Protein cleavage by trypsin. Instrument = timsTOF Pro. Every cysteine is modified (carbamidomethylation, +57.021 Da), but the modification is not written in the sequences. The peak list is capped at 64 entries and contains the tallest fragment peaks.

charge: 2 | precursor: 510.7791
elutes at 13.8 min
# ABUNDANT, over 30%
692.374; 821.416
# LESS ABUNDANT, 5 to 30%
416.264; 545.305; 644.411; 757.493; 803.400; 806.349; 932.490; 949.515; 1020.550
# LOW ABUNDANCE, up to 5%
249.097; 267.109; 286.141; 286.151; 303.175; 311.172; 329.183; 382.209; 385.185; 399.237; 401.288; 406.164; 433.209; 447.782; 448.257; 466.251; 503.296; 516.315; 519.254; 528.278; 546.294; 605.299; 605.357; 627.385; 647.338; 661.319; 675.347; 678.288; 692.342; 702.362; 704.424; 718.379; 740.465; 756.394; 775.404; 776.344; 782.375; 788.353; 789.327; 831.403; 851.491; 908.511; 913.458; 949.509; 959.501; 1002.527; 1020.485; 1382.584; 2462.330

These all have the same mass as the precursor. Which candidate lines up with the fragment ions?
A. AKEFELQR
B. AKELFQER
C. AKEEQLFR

Answer: A

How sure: 99%
Peak identities:
m/z 286.151: y2-17
m/z 303.175: y2
m/z 311.172: b3-18
m/z 329.183: b3
m/z 399.237: y3-17
m/z 406.164: internal EFE
m/z 416.264: y3
m/z 466.251: y7-18^2+
m/z 528.278: y4-17
m/z 545.305: y4
m/z 605.299: b5
m/z 675.347: y5-17
m/z 692.374: y5
m/z 718.379: b6
m/z 803.400: y6-18
m/z 821.416: y6
m/z 932.490: y7-17
m/z 949.509: y7
m/z 1020.550: parent
Apparently also in the isolation window: LGFVLHHAK (2+, m/z 511.30): y5 605.357, y6 704.424, y7 851.491, y8 908.511